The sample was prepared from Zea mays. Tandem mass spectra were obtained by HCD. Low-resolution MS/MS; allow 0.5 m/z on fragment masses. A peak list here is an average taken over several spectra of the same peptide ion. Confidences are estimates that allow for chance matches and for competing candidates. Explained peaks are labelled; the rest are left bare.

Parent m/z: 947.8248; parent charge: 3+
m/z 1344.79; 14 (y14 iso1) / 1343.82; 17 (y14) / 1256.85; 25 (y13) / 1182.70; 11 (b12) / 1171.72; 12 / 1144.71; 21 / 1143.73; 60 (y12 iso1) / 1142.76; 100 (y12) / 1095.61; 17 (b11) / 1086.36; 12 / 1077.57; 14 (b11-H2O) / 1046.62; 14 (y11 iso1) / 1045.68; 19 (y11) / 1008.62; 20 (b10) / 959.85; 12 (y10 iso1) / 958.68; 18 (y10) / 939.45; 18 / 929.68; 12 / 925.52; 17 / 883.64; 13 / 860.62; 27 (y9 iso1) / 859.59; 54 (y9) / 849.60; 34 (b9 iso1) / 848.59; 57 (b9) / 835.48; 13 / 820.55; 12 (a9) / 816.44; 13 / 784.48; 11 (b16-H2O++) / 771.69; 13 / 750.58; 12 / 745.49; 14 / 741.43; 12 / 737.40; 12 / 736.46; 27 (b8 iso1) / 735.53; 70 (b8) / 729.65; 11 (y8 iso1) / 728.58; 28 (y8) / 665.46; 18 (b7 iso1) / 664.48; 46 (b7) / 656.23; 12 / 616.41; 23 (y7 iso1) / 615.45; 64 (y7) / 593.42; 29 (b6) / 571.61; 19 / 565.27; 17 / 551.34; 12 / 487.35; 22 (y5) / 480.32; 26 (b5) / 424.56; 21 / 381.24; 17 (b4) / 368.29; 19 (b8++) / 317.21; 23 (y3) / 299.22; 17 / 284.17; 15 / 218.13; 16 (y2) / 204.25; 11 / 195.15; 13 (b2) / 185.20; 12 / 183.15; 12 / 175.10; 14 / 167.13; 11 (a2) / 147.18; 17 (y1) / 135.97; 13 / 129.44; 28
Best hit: HGSVVLAAIC(cam)SSTNTSNPSVMIGAGLVAK (prob. 0.99)
Modifications: carbamidomethylation on C10; Elemental formula: C120H205N35O40S2; Calculated mass: 2840.4524 Da; Explained intensity: 72%; Cleavages seen: 22 of 28; Order taken from the database: H1-G2, S3-V4, T13-T15, G23-A24, G25-L26